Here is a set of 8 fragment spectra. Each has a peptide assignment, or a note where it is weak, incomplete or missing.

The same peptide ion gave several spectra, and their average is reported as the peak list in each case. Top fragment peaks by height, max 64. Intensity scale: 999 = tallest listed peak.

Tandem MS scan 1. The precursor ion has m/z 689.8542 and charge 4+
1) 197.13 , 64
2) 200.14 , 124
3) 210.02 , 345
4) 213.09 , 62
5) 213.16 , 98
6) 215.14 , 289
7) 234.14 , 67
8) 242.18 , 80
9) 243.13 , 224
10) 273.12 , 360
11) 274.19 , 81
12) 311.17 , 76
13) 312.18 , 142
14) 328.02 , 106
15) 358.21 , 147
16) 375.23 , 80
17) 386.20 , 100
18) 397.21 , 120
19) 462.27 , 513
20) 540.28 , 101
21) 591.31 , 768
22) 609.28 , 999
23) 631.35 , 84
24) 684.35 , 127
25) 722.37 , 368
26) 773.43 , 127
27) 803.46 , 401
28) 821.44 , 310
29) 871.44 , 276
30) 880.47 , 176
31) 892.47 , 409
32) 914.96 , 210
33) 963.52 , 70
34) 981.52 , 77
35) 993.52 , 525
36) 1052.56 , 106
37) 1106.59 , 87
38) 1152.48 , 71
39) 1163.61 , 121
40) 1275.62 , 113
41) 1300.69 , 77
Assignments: 274.19 [y2 +VR], 375.23 [y3 +T], 462.27 [y4 +S], 591.31 [y5 +E], 803.46 [y7 +IV], 1275.62 [y12], 242.18 [b2 +KL], 684.35 [b6], 880.47 [b8 +PV], 981.52 [b9 +T], 1052.56 [b10 +A], 358.21 [y3-17], 963.52 [b9-18]
Best candidate: KLPEDTPVTAQTSIGDNGEIVESTVR (90%)
Mods: none; Elemental formula: C116H194N32O45; Calculated mass: 2755.3876 Da

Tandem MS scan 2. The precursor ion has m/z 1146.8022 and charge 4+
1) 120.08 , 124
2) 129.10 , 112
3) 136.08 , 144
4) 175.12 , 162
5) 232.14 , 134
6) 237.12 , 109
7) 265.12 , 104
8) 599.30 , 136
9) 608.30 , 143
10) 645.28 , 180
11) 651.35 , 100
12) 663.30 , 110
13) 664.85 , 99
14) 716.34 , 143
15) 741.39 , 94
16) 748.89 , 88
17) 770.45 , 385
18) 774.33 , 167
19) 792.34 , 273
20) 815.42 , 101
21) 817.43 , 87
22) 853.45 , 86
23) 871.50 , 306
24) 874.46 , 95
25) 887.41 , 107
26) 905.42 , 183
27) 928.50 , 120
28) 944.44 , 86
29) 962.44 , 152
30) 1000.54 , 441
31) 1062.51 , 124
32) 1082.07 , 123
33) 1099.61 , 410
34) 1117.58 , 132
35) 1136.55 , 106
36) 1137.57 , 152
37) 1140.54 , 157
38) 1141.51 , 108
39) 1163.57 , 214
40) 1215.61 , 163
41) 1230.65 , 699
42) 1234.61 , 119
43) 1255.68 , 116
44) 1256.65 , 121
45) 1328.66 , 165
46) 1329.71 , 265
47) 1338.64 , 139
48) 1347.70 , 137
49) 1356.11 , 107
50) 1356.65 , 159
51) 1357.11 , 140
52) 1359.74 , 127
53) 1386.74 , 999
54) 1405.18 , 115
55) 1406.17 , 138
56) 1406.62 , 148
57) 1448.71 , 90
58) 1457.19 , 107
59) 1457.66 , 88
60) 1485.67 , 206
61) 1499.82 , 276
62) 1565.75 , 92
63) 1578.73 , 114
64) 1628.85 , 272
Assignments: 175.12 [y1 +R], 232.14 [y2 +G], 874.46 [y8], 1136.55 [y10 +MM], 1356.65 [y25^2+], 1457.66 [y27^2+ +TT], 741.39 [b6], 1215.61 [b12], 608.30 [b12^2+], 1328.66 [b13 +I], 664.85 [b13^2+], 716.34 [y13-18^2+], 599.30 [b12-18^2+], 748.89 [b15-18^2+], 136.08 [Y immonium]
Best candidate: LIDYHVASGTSAIVSVGTTGESATLN[Deamidated]HDEHADVVMMTLELADGR (60%); alternatively none of these (40%)

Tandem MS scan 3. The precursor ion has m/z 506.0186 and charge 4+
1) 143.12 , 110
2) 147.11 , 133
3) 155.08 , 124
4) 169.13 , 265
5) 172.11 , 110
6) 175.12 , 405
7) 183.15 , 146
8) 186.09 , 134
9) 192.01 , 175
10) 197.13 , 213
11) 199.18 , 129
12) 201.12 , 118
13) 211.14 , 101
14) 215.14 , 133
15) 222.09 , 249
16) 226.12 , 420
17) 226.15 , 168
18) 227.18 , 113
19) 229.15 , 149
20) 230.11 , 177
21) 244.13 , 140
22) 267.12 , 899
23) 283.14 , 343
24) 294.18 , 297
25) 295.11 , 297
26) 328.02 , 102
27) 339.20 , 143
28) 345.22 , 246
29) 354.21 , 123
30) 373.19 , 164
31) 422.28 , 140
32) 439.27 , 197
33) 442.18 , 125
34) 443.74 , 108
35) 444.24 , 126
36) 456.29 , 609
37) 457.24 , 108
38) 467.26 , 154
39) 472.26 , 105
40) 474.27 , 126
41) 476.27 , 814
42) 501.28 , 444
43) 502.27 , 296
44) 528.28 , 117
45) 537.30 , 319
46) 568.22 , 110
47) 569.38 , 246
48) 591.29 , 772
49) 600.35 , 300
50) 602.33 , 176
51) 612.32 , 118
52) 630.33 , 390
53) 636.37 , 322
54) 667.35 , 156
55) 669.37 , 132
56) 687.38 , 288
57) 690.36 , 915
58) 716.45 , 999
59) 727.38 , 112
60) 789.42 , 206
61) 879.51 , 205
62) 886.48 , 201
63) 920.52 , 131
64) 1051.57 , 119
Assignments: 147.11 [y1 +K], 294.18 [y2 +F], 422.28 [y3 +K], 537.30 [y4 +D], 636.37 [y5 +V], 226.15 [b2 +KP], 354.21 [b3 +Q], 501.28 [b4 +F], 600.35 [b5 +V], 687.38 [b6 +S], 669.37 [b6-18], 283.14 [int. PGQ], 373.19 [int. PQF], 472.26 [int. PQFV]
Best candidate: KPQFVSPGQMGN[Deamidated]IVDKFK (65%); alternatively KPQFVSPGQ[Deamidated]MGNIVDKFK (30%)
These differ only in where the modification sits.

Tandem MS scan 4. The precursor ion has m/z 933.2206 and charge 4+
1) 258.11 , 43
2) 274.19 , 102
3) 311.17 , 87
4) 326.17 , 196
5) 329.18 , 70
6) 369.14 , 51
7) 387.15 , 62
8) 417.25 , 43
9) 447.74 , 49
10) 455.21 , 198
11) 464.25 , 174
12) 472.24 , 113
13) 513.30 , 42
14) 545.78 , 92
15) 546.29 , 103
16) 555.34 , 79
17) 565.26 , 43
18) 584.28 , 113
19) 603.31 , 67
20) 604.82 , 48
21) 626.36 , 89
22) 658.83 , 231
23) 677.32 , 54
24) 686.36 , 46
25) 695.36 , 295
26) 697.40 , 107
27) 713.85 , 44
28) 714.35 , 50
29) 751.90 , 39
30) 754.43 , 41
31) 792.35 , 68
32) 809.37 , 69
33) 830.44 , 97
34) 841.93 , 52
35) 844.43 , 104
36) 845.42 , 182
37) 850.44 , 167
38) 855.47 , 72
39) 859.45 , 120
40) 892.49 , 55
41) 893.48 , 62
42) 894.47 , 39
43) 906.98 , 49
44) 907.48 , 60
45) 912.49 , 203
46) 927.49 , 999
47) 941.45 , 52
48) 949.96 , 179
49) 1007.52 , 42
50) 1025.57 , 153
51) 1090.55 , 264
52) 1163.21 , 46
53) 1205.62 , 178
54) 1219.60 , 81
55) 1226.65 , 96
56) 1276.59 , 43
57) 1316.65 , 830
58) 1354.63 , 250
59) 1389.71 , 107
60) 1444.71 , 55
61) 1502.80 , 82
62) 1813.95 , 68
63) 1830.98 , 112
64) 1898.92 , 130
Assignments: 417.25 [y3 +LER], 546.29 [y4 +E], 830.44 [y7 +GNL], 927.49 [y8 +P], 464.25 [y8^2+], 1090.55 [y9 +Y], 545.78 [y9^2+], 1219.60 [y10 +E], 1316.65 [y11 +P], 658.83 [y11^2+], 1444.71 [y12 +Q], 1898.92 [y16], 949.96 [y16^2+], 626.36 [b7], 697.40 [b8 +A], 754.43 [b9 +G], 855.47 [b10 +T], 912.49 [b11 +G], 1025.57 [b12 +I], 1226.65 [b14 +SN], 1389.71 [b15 +Y], 695.36 [b15^2+], 1502.80 [b16 +I], 751.90 [b16^2+], 713.85 [y12-18^2+], 714.35 [y12-17^2+], 941.45 [y16-17^2+], 894.47 [b11-18], 447.74 [b11-18^2+], 604.82 [b14-18^2+], 686.36 [b15-18^2+], 1813.95 [b19-18], 907.48 [b19-18^2+], 258.11 [int. EQ], 326.17 [int. PVE], 329.18 [int. GTGI], 369.14 [int. EEQ-18], 387.15 [int. EEQ], 455.21 [int. PVEE]
Best candidate: KGGVNVAAGTGISNYIN[Deamidated]TIPVEEQPEYPGNLELER (99%)
Mods: deamidation on N17; Elemental formula: C163H257N43O57; Calculated mass: 3728.8533 Da

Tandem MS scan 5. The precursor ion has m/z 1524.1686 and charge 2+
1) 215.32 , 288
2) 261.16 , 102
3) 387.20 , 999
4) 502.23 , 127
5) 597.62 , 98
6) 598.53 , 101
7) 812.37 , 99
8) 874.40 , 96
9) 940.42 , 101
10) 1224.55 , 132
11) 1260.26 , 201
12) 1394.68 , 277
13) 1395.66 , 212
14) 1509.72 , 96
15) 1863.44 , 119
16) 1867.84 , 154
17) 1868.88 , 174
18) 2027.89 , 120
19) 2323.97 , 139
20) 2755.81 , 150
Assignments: 387.20 [y3 +PDR], 502.23 [y4 +D], 812.37 [y6 +YF], 940.42 [y7 +Q], 1224.55 [y10 +GVQ], 1394.68 [y12 +GL], 1509.72 [y13 +D], 1867.84 [y16 +PTC[Carbamidomethyl]], 2027.89 [y17 +C[Carbamidomethyl]], 2323.97 [y21], 261.16 [b2 +LF], 874.40 [b8-18]
Best candidate: LFSFNN[Deamidated]PAGAC[Carbamidomethyl]PTC[Carbamidomethyl]DGLGVQQYFDPDR (45%); alternatively LFSFN[Deamidated]NPAGAC[Carbamidomethyl]PTC[Carbamidomethyl]DGLGVQQYFDPDR (45%)
These differ only in where the modification sits.

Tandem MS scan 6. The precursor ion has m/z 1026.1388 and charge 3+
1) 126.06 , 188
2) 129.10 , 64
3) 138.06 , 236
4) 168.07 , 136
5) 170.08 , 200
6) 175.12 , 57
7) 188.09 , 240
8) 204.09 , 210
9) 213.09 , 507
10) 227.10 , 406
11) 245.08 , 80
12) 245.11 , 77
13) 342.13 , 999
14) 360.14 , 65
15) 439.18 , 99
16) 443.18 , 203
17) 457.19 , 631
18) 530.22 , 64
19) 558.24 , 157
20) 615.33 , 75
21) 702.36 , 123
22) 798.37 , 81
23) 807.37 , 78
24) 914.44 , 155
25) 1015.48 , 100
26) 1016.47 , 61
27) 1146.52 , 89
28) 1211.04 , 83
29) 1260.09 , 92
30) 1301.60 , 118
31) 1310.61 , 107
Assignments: 245.11 [y2 +EP], 360.14 [y3 +D], 457.19 [y4 +P], 558.24 [y5 +T], 615.33 [b6], 702.36 [b7 +S], 914.44 [b9 +PD], 1015.48 [b10 +T], 1260.09 [b24^2+], 1310.61 [b25^2+ +T], 227.10 [y2-18], 342.13 [y3-18], 439.18 [y4-18], 1301.60 [b25-18^2+], 213.09 [int. PD], 245.08 [int. DE], 443.18 [int. TPDE], 530.22 [int. PSTDE], 1016.47 [b10 isotope]
Best candidate: KPAGNFSPDTPHESEKPAPSTDEVTPDEP (90%)
Mods: none; Elemental formula: C132H198N34O51; Calculated mass: 3075.3945 Da

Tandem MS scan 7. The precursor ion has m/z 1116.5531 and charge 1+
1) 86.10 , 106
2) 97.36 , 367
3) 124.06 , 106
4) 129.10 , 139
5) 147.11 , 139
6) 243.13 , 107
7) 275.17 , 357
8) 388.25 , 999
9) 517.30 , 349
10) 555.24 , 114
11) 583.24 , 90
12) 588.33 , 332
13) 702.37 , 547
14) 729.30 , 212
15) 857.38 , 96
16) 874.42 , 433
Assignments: 147.11 [y1 +K], 275.17 [y3 +GA], 388.25 [y4 +L], 517.30 [y5 +E], 588.33 [y6 +A], 702.37 [y7 +N], 874.42 [y9 +GN[Deamidated]], 243.13 [b2 +LE], 729.30 [b7], 129.10 [y1-18], 583.24 [b6-17], 86.10 [L/I immonium]
Best candidate: LEGN[Deamidated]NAELGAK (98%)
Mods: deamidation on N4; Elemental formula: C46H77N13O19; Calculated mass: 1115.5459 Da

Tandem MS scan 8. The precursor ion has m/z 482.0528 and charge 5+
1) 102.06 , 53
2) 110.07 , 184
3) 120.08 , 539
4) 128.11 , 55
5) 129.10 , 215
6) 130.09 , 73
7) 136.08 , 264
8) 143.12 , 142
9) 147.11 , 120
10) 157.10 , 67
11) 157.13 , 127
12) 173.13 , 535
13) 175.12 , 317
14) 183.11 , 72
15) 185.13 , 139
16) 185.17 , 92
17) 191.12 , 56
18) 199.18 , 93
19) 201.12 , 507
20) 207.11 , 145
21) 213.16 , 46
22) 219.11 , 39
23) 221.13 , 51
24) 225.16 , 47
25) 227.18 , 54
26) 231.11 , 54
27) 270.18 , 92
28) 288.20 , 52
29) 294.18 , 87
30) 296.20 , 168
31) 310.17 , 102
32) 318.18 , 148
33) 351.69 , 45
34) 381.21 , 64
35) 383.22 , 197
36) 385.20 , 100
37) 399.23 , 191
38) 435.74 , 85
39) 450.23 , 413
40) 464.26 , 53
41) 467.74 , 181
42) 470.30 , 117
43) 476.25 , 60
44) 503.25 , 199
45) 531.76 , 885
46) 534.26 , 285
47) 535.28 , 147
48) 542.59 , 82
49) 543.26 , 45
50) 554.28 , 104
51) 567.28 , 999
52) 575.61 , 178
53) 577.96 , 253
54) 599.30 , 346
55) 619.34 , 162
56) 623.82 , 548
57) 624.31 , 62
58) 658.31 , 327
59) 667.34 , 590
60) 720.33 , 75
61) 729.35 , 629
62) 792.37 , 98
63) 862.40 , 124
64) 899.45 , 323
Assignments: 175.12 [y1 +R], 383.22 [y3 +AH], 619.34 [y5 +HV], 310.17 [y5^2+], 467.74 [y8^2+ +PAM[Oxidation]], 503.25 [y9^2+ +A], 542.59 [y14^3+], 575.61 [y15^3+ +V], 599.30 [y16^3+ +A], 270.18 [b3 +LGV], 399.23 [b4 +E], 435.74 [y8-64^2+], 381.21 [b4-18], 143.12 [a2], 385.20 [int. GVEV], 534.26 [int. VDRY], 102.06 [E immonium], 110.07 [H immonium], 136.08 [Y immonium]
Best candidate: LGVEVIAVDRYADAPAM[Oxidation]HVAHR (90%)
Mods: oxidation on M17; Elemental formula: C105H168N32O31S; Calculated mass: 2405.2274 Da

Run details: The sample analysed here came from Escherichia coli. The peptide ions were fragmented by HCD.